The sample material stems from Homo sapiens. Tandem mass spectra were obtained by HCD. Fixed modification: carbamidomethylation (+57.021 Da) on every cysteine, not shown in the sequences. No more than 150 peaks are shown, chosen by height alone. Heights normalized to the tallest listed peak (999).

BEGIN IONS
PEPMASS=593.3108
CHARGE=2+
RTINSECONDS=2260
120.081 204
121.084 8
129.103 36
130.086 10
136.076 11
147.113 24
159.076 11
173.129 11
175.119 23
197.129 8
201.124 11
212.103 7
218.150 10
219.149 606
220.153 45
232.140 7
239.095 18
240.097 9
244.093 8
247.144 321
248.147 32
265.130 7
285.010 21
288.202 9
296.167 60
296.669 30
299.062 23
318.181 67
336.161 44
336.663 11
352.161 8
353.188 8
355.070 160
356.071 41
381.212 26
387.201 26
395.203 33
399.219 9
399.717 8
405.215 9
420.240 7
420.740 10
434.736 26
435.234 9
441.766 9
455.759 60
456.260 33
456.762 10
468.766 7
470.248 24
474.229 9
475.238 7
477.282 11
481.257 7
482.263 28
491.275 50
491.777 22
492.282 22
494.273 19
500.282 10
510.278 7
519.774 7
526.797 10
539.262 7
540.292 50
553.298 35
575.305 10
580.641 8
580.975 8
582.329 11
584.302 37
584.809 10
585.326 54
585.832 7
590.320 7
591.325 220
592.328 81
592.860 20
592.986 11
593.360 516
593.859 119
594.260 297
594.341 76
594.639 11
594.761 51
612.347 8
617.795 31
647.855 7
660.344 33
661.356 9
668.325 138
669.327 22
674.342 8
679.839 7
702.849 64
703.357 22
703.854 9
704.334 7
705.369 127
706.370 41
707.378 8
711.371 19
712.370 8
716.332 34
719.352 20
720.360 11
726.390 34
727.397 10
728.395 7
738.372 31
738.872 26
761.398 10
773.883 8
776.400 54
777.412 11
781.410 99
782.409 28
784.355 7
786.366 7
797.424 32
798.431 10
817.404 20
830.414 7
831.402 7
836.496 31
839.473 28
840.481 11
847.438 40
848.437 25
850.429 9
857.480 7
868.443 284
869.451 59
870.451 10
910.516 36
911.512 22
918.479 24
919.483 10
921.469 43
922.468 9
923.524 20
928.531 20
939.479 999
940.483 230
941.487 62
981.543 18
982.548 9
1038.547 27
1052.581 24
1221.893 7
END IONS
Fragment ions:
  147.113 y1
  218.150 y2
  381.212 y3
  482.263 y4
  553.298 y5
  668.325 y6
  781.410 y7
  868.443 y8
  939.479 y9
  470.248 y9 2+
  1038.547 y10
  519.774 y10 2+
  247.144 b2
  318.181 b3
  405.215 b4
  129.103 y1-H2O
  130.086 y1-NH3
  201.124 y2-NH3
  850.429 y8-H2O
  921.469 y9-H2O
  387.201 b4-H2O
  500.282 b5-H2O
  219.149 a2
  584.302 precursor-H2O 2+
  159.076 internal-AS
  120.081 imm F
  136.076 imm Y
  121.084 imm F M+1
  220.153 a2 M+1
  248.147 b2 M+1
  584.809 precursor-H2O 2+ M+1
  669.327 y6 M+1
  782.409 y7 M+1
  869.451 y8 M+1
  870.451 y8 M+2
  922.468 y9-H2O M+1
  940.483 y9 M+1
  941.487 y9 M+2
Top candidate: FVASIDATYAK (99%)
Modifications: none
Elemental formula: C55H84N12O17
Monoisotopic mass: 1184.6077 Da
Error: -0.6 ppm
Bond coverage: 10 of 10
Protein: DNA replication licensing factor MCM3 (MCM3, P25205)
Position in protein: 83-93
Species: Homo sapiens
Residues the ladder does not order: none